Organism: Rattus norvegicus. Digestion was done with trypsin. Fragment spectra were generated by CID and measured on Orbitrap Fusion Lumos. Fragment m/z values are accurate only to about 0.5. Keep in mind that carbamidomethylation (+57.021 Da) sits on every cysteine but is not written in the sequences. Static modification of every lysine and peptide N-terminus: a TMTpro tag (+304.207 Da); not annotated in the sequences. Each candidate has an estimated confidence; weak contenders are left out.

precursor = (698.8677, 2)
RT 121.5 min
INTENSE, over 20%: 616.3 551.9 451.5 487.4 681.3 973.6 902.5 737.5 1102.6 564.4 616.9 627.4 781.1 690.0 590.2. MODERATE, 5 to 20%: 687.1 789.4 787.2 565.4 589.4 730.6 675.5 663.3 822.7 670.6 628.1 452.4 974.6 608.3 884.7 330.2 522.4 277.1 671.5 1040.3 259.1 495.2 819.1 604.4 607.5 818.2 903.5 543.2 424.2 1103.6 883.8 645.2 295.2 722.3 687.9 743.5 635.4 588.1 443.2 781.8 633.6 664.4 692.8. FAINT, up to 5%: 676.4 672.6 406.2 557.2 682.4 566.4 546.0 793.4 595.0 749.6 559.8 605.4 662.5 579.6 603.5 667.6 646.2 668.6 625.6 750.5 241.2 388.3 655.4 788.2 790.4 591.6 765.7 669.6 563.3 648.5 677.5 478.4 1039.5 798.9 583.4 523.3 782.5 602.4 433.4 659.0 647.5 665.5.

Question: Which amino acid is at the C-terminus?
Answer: That is phenylalanine (F).

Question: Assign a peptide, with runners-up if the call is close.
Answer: {"ADIANLAEEF": "99%"}

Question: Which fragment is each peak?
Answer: 973.6 is b7; 902.5 is b6; 1102.6 is b8; 690.0 is precursor-H2O++; 590.2 is y5-H2O; 789.4 is b5; 675.5 is b4; 974.6 is b7 13C; 608.3 is y5; 277.1 is y2-H2O; 495.2 is y4; 604.4 is b3; 903.5 is b6 13C; 424.2 is y3; 1103.6 is b8 13C; 295.2 is y2; 722.3 is y6; 676.4 is b4 13C; 406.2 is y3-H2O; 793.4 is y7; 605.4 is b3 13C; 790.4 is b5 13C; 647.5 is a4

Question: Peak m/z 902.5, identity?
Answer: At m/z 902.5 the ion is b6, which denotes the first 6 residues (ADIANL), charge 1+.